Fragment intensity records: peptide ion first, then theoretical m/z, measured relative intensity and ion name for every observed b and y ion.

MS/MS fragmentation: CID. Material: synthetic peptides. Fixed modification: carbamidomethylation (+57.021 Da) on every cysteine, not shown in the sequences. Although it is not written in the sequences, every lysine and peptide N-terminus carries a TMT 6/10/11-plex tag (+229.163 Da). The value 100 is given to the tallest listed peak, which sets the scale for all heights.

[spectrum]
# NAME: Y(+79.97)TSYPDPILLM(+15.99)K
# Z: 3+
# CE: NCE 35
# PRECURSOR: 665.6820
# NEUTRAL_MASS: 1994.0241
- 262.159   4 y2++
- 318.701   15 y3++
- 375.243   33 y4++
- 376.276   58 y1+
- 431.785   1 y5++
- 473.200   6 b1+
- 480.312   58 y6++
- 523.311   84 y2+
- 537.825   4 y7++
- 574.248   6 b2+
- 586.352   77 y8++
- 636.395   100 y3+
- 711.399   3 y10++
- 749.479   41 y4+
- 761.923   4 y11++
- 824.343   47 b4+
- 862.563   4 y5+
- 921.396   4 b5+
- 959.616   6 y6+
- 1036.423   44 b6+
- 1074.643   1 y7+
- 1171.696   3 y8+
- 1246.559   18 b8+
- 1359.644   9 b9+

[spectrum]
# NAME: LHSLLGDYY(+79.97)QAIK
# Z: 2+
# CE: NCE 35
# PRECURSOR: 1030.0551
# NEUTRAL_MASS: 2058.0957
- 343.254   20 b1+
- 376.276   65 y1+
- 480.313   29 b2+
- 483.285   3 b7++
- 489.360   20 y2+
- 560.397   13 y3+
- 564.816   1 b8++
- 567.345   26 b3+
- 605.291   1 y7++
- 680.429   39 b4+
- 686.331   5 b9++
- 688.456   11 y4+
- 690.344   2 y9++
- 746.886   5 y10++
- 750.360   4 b10++
- 785.879   5 b11++
- 790.402   2 y11++
- 793.513   60 b5+
- 842.421   6 b12++
- 850.535   25 b6+
- 858.932   81 y12++
- 931.485   16 y5+
- 965.562   100 b7+
- 1094.548   77 y6+
- 1128.625   10 b8+
- 1209.575   14 y7+
- 1266.597   60 y8+
- 1371.655   8 b9+
- 1379.681   30 y9+
- 1492.765   12 y10+
- 1499.713   9 b10+
- 1570.750   10 b11+
- 1579.797   19 y11+
- 1683.834   29 b12+
- 1716.856   17 y12+

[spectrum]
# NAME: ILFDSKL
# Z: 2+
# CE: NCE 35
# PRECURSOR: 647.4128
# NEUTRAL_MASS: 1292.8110
- 343.254   33 b1+
- 456.338   26 b2+
- 489.360   5 y2+
- 576.392   100 y3+
- 581.865   36 b6++
- 603.407   14 b3+
- 691.419   18 y4+
- 718.434   89 b4+
- 805.466   3 b5+
- 838.487   36 y5+
- 951.571   53 y6+

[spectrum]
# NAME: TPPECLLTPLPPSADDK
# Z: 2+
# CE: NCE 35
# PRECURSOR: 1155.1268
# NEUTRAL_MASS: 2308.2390
- 331.218   1 b1+
- 376.276   14 y1+
- 491.303   13 y2+
- 606.330   3 y3+
- 654.366   5 b4+
- 677.367   3 y4+
- 764.399   6 y5+
- 814.397   5 b5+
- 861.452   7 y6+
- 927.481   11 b6+
- 941.495   2 y15++
- 958.504   88 y7+
- 990.021   100 y16++
- 1040.565   27 b7+
- 1071.588   4 y8+
- 1141.612   10 b8+
- 1168.641   47 y9+
- 1238.665   1 b9+
- 1269.689   24 y10+
- 1351.749   38 b10+
- 1382.773   8 y11+
- 1495.857   3 y12+
- 1655.888   3 y13+
- 1703.924   1 b14+
- 1818.951   6 b15+
- 1881.983   1 y15+
- 1933.978   7 b16+
- 1979.036   7 y16+

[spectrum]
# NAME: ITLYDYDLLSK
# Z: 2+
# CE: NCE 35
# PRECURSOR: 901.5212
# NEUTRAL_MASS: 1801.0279
- 343.254   32 b1+
- 376.276   79 y1+
- 402.755   1 y5++
- 444.302   13 b2+
- 463.308   20 y2+
- 484.287   2 y6++
- 541.800   5 y7++
- 557.386   23 b3+
- 576.392   16 y3+
- 623.332   2 y8++
- 679.874   4 y9++
- 689.476   71 y4+
- 720.449   22 b4+
- 730.398   7 y10++
- 804.503   28 y5+
- 835.476   100 b5+
- 967.566   77 y6+
- 998.540   17 b6+
- 1082.593   27 y7+
- 1113.567   59 b7+
- 1226.651   22 b8+
- 1245.656   39 y8+
- 1339.735   16 b9+
- 1358.740   15 y9+
- 1426.767   24 b10+
- 1459.788   36 y10+

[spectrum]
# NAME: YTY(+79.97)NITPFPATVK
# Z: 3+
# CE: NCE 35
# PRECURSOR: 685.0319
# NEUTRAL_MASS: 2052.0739
- 324.218   2 y4++
- 372.744   45 y5++
- 376.276   53 y1+
- 393.234   2 b1+
- 446.279   7 y6++
- 475.344   17 y2+
- 494.281   2 b2+
- 494.805   100 y7++
- 545.329   19 y8++
- 576.392   21 y3+
- 601.871   6 y9++
- 647.429   13 y4+
- 658.892   42 y10++
- 737.311   2 b3+
- 744.482   34 y5+
- 780.407   5 y11++
- 830.931   29 y12++
- 851.354   7 b4+
- 891.550   7 y6+
- 964.438   16 b5+
- 988.603   12 y7+
- 1065.486   47 b6+
- 1309.607   15 b8+

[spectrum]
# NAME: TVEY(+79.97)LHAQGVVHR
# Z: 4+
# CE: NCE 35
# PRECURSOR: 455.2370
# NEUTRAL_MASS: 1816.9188
- 156.593   2 y2++
- 175.119   7 y1+
- 206.127   9 y3++
- 255.661   2 y4++
- 284.172   2 y5++
- 301.835   3 y8+++
- 312.178   26 y2+
- 331.218   5 b1+
- 339.530   3 y9+++
- 383.720   5 y7++
- 411.246   61 y3+
- 420.540   5 y10+++
- 430.286   21 b2+
- 496.577   1 y12+++
- 508.791   8 y9++
- 510.315   2 y4+
- 526.754   6 b6++
- 548.610   4 b12+++
- 559.329   7 b3+
- 562.273   6 b7++
- 567.336   5 y5+
- 626.302   14 b8++
- 630.306   23 y10++
- 654.813   100 b9++
- 695.395   13 y6+
- 704.347   21 b10++
- 753.881   5 b11++
- 766.432   2 y7+
- 802.359   2 b4+
- 915.443   1 b5+